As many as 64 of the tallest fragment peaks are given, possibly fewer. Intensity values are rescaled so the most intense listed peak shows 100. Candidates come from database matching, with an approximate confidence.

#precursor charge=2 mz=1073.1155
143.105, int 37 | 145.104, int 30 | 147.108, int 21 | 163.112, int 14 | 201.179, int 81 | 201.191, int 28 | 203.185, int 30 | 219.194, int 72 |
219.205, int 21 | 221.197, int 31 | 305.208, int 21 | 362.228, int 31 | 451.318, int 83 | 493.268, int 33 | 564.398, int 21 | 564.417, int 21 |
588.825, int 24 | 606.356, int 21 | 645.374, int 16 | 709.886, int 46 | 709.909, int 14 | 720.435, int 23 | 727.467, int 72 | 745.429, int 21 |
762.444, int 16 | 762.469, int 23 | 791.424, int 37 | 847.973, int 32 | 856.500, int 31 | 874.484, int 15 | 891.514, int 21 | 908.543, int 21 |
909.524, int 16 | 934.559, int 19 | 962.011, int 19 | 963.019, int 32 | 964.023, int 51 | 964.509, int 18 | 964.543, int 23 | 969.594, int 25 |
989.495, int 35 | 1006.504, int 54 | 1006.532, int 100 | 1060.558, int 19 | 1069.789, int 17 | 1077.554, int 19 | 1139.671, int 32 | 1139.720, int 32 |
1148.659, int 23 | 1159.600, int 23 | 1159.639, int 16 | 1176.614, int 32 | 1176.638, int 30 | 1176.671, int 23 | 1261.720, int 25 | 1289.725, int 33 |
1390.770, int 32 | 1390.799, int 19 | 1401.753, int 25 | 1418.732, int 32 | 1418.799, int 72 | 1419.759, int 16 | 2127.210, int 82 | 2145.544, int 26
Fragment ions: {"362.23": "b1", "451.32": "y1", "493.27": "b2", "564.40": "y2", "588.83": "b8²⁺", "606.36": "b3", "645.37": "b9²⁺", "709.89": "b10²⁺", "727.47": "y3", "745.43": "b4-NH3", "762.47": "b4", "791.42": "b11²⁺", "847.97": "b12²⁺", "856.50": "y4", "874.48": "b5-NH3", "891.51": "b5", "969.59": "y5", "989.50": "b6-NH3", "1006.53": "b6", "1060.56": "b7-NH3", "1077.55": "b7", "1139.72": "y7", "1159.60": "b8-NH3", "1176.64": "b8", "1261.72": "a9", "1289.73": "b9", "1401.75": "b10-NH3"}
Top candidate: [iTRAQ8plex]-GMLREDAVLEYLK[iTRAQ8plex] [0.99]
Calculated mass: 2144.2125 Da | Precursor error: +1.8 ppm | Organism: Mus musculus | Precursor neutral mass: 2144.216 Da | Order not fixed by the main ion series: none

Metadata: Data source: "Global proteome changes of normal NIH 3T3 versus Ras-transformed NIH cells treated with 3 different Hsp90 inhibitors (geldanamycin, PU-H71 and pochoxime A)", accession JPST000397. Source organism: Mus musculus. Cell pellets after 24 h inhibitor or DMSO treatment; tryptic digestion, iTRAQ 8-plex labelling, peptide fractionation, LC-MS/MS on TripleTOF 5600, quantification with ProteinPilot. The sample: material: cultured fibroblast cells; time: 24 h treatment; medium: DMEM with 10% fetal bovine serum; mixed in run: normal NIH-3T3 and Ras-transformed NIH-3T3 cells treated with vehicle (DMSO), geldanamycin, PU-H71 or pochoxime A. The proteins were cleaved with trypsin. These spectra were measured on TripleTOF 5600.